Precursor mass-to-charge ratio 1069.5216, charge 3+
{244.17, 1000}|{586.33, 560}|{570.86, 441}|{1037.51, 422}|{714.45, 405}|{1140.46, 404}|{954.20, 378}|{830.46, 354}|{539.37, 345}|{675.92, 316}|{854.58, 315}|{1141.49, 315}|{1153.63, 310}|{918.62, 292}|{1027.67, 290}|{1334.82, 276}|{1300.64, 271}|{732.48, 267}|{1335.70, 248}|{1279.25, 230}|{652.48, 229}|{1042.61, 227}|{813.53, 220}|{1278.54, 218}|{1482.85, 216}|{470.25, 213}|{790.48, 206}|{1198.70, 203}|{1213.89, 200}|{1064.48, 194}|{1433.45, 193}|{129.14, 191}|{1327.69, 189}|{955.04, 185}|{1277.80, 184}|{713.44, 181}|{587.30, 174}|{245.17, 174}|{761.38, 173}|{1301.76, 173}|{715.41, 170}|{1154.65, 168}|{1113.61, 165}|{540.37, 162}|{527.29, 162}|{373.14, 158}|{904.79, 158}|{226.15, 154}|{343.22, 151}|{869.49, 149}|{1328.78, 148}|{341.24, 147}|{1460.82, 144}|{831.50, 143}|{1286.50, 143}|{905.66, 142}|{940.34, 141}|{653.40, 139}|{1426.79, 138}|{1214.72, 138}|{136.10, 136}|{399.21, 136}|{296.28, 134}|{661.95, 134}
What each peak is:
y2: 244.17
y3: 343.22
y5: 539.37
y6: 652.48
y11: 1153.63
y12: 1300.64
b2^2+: 136.10
b4: 399.21
b5: 470.25
b6: 527.29
b8: 761.38
b11: 1140.46
b11^2+: 570.86
b13^2+: 675.92
b14^2+: 732.48
b16^2+: 854.58
b17^2+: 918.62
b18^2+: 954.20
b19^2+: 1027.67
b21^2+: 1113.61
b24^2+: 1278.54
b25^2+: 1334.82
y2-H2O: 226.15
b9-H3PO4: 830.46
b17-H3PO4^2+: 869.49
b21-H3PO4^2+: 1064.48
b28-H3PO4^2+: 1433.45
a1 or y1-H2O: 129.14
y5 M+1: 540.37
b9-H3PO4 M+1: 831.50
b11 M+1: 1141.49
y11 M+1: 1154.65
y12 M+1: 1301.76
First choice: RNGAAGPHS[Phospho]PDPLLDEQAFGDLTDLPVVPK
Chance of being right: 0.98
Molecular formula: C138H217N38O48P | Calculated monoisotopic mass: 3205.5445 Da | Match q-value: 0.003 | Protein's organism: Homo sapiens

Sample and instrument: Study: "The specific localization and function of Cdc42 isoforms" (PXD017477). Material from Homo sapiens was analysed. Conditions of this sample: strain: HEK; material: cell lysate; extract: GFP-Trap immunoprecipitation, on-bead trypsin/LysC digest; time: 2 days after transfection. The proteins had been digested by trypsin. For these measurements the instrument was Orbitrap Fusion and fragmentation was done by HCD. Fragments were measured at unit resolution, so match them within 0.5 m/z.